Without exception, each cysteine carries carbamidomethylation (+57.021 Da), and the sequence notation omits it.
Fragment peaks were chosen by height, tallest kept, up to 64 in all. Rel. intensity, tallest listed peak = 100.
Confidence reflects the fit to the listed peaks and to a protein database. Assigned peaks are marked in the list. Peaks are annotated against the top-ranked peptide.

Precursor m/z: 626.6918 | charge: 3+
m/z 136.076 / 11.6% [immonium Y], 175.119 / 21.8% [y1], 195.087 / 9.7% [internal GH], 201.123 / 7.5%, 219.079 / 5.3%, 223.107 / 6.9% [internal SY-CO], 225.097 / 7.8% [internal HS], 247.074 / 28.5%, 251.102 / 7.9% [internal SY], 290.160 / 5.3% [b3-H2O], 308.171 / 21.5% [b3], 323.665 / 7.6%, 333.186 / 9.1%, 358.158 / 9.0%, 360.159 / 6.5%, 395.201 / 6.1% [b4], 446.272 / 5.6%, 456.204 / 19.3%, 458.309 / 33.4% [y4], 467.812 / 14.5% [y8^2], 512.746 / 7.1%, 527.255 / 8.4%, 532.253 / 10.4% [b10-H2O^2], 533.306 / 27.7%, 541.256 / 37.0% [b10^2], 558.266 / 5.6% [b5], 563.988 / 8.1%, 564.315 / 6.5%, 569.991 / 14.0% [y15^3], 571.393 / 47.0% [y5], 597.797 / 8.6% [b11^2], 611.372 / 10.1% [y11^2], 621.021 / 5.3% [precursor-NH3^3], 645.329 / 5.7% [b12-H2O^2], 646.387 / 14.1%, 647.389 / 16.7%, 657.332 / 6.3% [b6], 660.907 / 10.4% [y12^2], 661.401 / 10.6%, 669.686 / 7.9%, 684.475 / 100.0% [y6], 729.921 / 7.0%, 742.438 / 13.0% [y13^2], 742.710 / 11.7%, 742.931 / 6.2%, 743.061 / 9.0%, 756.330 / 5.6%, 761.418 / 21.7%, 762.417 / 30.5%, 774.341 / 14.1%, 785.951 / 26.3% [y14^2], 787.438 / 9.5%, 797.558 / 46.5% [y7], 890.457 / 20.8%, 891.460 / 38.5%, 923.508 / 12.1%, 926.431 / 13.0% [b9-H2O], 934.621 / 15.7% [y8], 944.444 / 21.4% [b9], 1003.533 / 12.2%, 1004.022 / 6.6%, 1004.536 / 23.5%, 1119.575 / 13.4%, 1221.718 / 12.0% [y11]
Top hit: LGHSYVGTEHILLGLIR
Probability: 99%
Calculated monoisotopic mass: 1877.0523 Da
Precursor error: +0.7 ppm
Share of listed intensity explained: 55%
Bonds covered: 11 of 16
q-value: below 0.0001
Protein: ClpC (BATR1942_19040, A0ABN3ZFB9)
Position in protein: 98-114

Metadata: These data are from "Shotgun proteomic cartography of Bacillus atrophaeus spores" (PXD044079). This one is from Bacillus atrophaeus ATCC 9372. Sample conditions: strain: ATCC 9372; material: spores; extract: SDS-PAGE single band, trypsin digest. Cleavage enzyme: trypsin. Data were collected on Q Exactive HF.